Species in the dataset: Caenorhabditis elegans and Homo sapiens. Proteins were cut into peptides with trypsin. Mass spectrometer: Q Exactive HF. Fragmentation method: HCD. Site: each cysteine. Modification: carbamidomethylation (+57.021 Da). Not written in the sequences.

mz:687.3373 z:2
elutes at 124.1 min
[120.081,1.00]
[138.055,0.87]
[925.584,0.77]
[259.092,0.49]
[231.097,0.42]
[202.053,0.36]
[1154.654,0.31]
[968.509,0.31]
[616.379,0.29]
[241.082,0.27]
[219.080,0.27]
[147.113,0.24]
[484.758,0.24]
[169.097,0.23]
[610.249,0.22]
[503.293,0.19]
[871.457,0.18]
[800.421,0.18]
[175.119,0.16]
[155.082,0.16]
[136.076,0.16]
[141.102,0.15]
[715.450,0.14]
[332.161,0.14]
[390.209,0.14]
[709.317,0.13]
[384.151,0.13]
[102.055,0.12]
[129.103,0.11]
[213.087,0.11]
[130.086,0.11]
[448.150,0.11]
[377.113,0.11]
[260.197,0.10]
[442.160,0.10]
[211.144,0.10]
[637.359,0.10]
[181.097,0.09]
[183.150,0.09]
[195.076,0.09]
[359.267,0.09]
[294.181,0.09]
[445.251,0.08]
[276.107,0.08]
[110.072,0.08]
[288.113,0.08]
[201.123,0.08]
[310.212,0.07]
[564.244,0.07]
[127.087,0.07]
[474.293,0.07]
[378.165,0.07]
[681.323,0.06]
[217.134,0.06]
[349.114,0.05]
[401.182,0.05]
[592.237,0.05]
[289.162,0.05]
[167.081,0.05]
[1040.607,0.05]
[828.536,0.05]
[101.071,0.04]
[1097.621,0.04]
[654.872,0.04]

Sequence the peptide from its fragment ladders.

Precursor neutral mass is 1372.660 Da (m/z 687.3373, charge state 2+).

Reading the y ions from the C-terminus, with water plus a proton (19.018) as the start:
y1 147.113: +128.095 = K
y2 260.197: +113.084 = L/I
y3 359.267: +99.070 = V
y4 474.293: +115.026 = D
y5 637.359: +163.066 = Y
y6 800.421: +163.062 = Y
y7 871.457: +71.036 = A
y8 968.509: +97.052 = P
Intact peptide (MH+) less the final y ion: 405.16 = residues left unassigned

These singly charged ions give only part of the sequence: [405.16]PAYYDVLK. Leu and Ile weigh the same, so both are written L.

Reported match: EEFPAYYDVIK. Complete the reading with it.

405.16 Da is EEF, whose residues add up to 405.154.
Its calculated mass is 1372.655 Da, and the precursor gives 1372.660.

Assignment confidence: 99%
Fragment annotation: 147.113 [y1], 260.197 [y2], 359.267 [y3], 474.293 [y4], 637.359 [y5], 800.421 [y6], 871.457 [y7], 968.509 [y8], 484.758 [y8++], 259.092 [b2], 129.103 [y1-H2O], 130.086 [y1-NH3], 241.082 [b2-H2O], 102.055 [a1], 231.097 [a2], 378.165 [a3], 332.161 [PAY internal], 442.160 [YYD internal], 610.249 [PAYYD internal], 709.317 [PAYYDV internal], 120.081 [imm(F)], 136.076 [imm(Y)]
Probably mixed in: AM[Oxidation]GGDPLVLLTNR, 2+, precursor 686.87. Ions: 175.119 [y1], 219.080 [b2], 289.162 [y2], 390.209 [y3], 448.150 [b5], 503.293 [y4], 616.379 [y5], 715.450 [y6], 828.536 [y7], 925.584 [y8], 1040.607 [y9], 1154.654 [y11]